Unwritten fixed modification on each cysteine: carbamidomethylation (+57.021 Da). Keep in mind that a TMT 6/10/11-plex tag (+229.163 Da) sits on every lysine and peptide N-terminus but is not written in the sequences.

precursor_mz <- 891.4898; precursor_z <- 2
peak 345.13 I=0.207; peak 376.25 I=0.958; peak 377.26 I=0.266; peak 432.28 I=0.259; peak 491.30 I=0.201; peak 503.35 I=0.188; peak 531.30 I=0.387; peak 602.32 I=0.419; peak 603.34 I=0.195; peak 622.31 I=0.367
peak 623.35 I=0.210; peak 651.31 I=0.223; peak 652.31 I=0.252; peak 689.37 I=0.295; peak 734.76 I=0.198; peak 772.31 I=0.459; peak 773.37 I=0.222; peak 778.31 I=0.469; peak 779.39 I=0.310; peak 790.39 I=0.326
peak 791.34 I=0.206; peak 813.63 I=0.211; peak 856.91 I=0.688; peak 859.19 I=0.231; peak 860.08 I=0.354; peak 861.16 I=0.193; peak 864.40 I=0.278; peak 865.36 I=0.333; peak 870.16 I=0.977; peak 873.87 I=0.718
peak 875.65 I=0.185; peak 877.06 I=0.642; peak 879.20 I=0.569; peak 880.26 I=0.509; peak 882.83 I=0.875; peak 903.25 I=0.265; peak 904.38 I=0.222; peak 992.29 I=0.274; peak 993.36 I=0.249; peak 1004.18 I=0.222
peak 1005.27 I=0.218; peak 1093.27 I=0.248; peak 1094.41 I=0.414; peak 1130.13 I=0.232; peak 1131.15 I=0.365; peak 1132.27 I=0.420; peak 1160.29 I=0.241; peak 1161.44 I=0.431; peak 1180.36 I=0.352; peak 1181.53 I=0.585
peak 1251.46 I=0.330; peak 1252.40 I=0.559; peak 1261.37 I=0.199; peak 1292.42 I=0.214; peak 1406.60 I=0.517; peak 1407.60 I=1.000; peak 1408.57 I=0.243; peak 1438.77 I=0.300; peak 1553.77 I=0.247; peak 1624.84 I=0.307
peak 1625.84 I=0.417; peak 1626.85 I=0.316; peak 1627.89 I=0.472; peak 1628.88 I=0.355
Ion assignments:
y1: 376.25
y2: 491.30
y3: 622.31
y5: 778.31
y10: 1251.46
b1: 345.13
b2: 432.28
b3: 531.30
b4: 602.32
b5: 689.37
b6: 790.39
b12: 1406.60
a3: 503.35
precursor-18^2+: 882.83
y1 13C: 377.26
b4 13C: 603.34
b6 13C: 791.34
Candidates:
1) DSVASTITGVMDK [very high]
Molecular formula: C70[13C]8H134N16[15N]2O26S; Theoretical neutral mass: 1780.9646 Da; Explained intensity: 27%; Bond coverage: 10 of 12; Organism: Homo sapiens

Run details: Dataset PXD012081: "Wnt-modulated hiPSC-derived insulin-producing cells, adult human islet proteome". The specimen is from Homo sapiens. The sample: run type: fraction series; material: hiPSC-derived pancreatic endocrine cells and adult pancreatic islets (mixed in TMT pool); extract: basic pH reversed-phase peptide fraction. enzyme=trypsin. The spectra come from Orbitrap Fusion, and fragmentation was by CID. MS2 resolution: low (0.5 m/z tolerance).